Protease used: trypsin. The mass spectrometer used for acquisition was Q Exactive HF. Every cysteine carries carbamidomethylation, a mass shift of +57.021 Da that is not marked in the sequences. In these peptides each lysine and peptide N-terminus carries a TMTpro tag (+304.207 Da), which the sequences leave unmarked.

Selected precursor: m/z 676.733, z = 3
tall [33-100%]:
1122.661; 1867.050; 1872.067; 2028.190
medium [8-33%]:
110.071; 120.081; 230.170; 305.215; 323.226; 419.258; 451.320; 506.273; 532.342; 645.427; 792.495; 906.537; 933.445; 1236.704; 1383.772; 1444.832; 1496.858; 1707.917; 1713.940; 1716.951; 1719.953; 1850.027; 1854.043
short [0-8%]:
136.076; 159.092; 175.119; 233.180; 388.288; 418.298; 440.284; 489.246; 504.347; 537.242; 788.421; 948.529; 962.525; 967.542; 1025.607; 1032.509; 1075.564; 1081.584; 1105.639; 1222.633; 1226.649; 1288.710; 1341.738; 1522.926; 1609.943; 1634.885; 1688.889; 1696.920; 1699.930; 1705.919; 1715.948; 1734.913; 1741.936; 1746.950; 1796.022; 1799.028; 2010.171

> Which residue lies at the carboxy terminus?
Arginine (R).

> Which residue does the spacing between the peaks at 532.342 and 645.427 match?
A residue mass of 113.084, that of leucine or isoleucine (L/I), matches the observed gap of 113.085.

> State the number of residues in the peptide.
12 residues in total.

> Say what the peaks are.
175.12  y1
506.27  y4
1025.61  y6
1122.66  y7
1236.70  y8
1383.77  y9
1496.86  y10
1609.94  y11
419.26  b1
532.34  b2
645.43  b3
792.50  b4
906.54  b5
1522.93  b8
489.25  y4-NH3
1105.64  y7-NH3
504.35  a2
2028.19  prec
120.08  F immonium
305.22  whole tag

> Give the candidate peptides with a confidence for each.
  NLLFNPSKPFSR (0.99)